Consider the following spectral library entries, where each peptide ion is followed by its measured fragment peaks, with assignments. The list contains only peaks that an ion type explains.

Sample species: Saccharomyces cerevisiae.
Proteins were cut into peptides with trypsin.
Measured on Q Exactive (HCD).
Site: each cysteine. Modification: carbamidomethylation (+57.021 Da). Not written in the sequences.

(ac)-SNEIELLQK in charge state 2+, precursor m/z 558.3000
84.045	15	E-18 immonium
84.081	26	K-17 immonium
86.097	91	L/I immonium
87.056	28	N immonium
101.071	13	Q immonium
102.055	23	a1
129.102	39	y1-18
130.050	20	b1
130.086	27	y1-17
147.112	50	y1
199.180	13	int(LL-28)
215.138	13	int(EI-28)
216.097	15	a2
225.123	6	int(EI-18)
226.081	100	b2-18
227.066	4	b2-17
227.174	4	int(LL)
242.149	16	int(LQ)
243.133	31	int(EI)
244.092	75	b2
257.160	22	y2-18
258.144	41	y2-17
275.170	35	y2
338.207	7	int(IEL-18)
345.138	8	a3
354.167	2	int(EIE-18)
355.124	13	b3-18
355.233	6	int(LLQ)
356.109	5	b3-17
356.216	24	int(IEL)
357.175	3	int(NEI)
372.176	5	int(EIE)
373.135	42	b3
388.254	34	y3
469.193	6	b4-17
486.217	17	b4
501.340	28	y4
597.252	2	b5-18
612.368	13	y5-18
615.259	7	b5
630.380	59	y5
726.444	2	y6-17
743.465	49	y6
854.491	5	y7-18
872.507	10	y7
P(correct): 0.99

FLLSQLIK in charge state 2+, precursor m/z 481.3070
84.045	2	Q-17 immonium
84.081	6	K-17 immonium
86.097	51	L/I immonium
101.071	10	Q immonium
120.081	100	F immonium
129.102	10	y1-18
130.086	3	y1-17
147.112	8	y1
199.180	2	int(LL-28)
216.098	6	int(SQ)
227.175	3	int(LL)
233.164	63	a2
242.150	2	int(QL)
260.195	4	y2
261.159	19	b2
311.171	6	int(LSQ-18)
329.180	20	int(LSQ)
373.280	3	y3
442.262	11	int(LLSQ)
588.372	16	y5
701.454	32	y6
814.533	6	y7
P(correct): 0.99

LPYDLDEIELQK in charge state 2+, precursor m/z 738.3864
129.102	67	y1-18
130.086	18	y1-17
136.075	100	Y immonium
147.112	61	y1
183.148	83	a2
211.143	80	b2
257.158	15	y2-18
258.143	44	y2-17
275.171	13	y2
376.148	70	int(PYD)
388.254	17	y3
489.238	14	b4
517.297	12	y4
672.830	14	y11-18^2
681.841	91	y11^2
759.415	12	y6
874.449	51	y7
987.522	37	y8
1102.550	67	y9
1265.608	46	y10
P(correct): 0.99

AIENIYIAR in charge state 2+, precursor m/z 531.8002
84.044	8	E-18 immonium
86.096	100	L/I immonium
87.055	4	N immonium
102.055	7	E immonium
112.087	1	R-17 immonium
136.075	14	Y immonium
157.133	95	a2
158.092	5	y1-17
175.118	19	y1
185.127	29	b2
200.139	5	int(NI-28)
215.138	8	int(IE-28)
216.098	1	int(EN-28)
226.081	9	int(EN-18)
228.135	4	int(NI)
229.129	4	y2-17
243.133	4	int(IE)
244.092	13	int(EN)
246.156	13	y2
249.158	3	int(IY-28)
277.150	1	int(IY)
314.172	3	b3
357.173	7	int(IEN)
359.238	12	y3
391.197	3	int(NIY)
411.183	2	b4-17
428.217	2	b4
496.275	1	y8^2
522.300	35	y4
635.388	11	y5
749.432	27	y6
860.451	7	y7-18
878.468	55	y7
P(correct): 0.99